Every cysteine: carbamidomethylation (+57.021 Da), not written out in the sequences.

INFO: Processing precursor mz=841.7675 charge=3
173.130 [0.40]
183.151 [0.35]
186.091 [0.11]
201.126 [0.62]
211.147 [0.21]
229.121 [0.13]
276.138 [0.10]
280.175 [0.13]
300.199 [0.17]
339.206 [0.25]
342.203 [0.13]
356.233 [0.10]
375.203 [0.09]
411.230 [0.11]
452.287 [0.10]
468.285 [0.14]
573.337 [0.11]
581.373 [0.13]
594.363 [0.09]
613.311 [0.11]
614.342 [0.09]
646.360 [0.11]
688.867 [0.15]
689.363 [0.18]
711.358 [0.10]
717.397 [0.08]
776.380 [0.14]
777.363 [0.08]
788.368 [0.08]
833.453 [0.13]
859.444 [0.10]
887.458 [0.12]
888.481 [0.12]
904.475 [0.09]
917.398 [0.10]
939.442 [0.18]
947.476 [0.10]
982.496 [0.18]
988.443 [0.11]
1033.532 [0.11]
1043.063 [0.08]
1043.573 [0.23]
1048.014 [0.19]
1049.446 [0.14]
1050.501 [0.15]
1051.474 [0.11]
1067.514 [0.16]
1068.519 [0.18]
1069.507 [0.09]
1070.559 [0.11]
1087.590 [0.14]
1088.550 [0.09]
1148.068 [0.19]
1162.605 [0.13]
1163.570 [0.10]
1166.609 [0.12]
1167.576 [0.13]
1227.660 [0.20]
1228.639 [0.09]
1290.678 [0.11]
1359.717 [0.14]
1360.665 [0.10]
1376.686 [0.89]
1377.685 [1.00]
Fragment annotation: y7+ at 833.453, y8+ at 904.475, y9+ at 1033.532, y11+ at 1290.678, y17++ at 982.496, y18++ at 1048.014, y20++ at 1148.068, b2+ at 229.121, y8-NH3+ at 887.458, b4-H2O+ at 411.230, b6-H2O+ at 613.311, a2+ at 201.126
Candidates, best first:
  EVSLMAEMDKVKEEAMEILTAR | 90%
Molecular formula: C106H183N27O37S3
Error: +14.9 ppm
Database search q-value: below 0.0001
Residues whose order the peaks leave open: E1-V2, S3-L4, A6-V11, K12-E13, M16-R22

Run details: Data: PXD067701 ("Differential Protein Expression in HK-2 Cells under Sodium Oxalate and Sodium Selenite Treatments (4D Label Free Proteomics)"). The sample was obtained from Homo sapiens. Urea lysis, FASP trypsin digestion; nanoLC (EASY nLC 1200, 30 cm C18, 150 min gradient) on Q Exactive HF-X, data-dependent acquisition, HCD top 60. Recorded for this sample: strain: HK-2; material: cells. Enzymatic digestion was performed using trypsin. These are HCD spectra.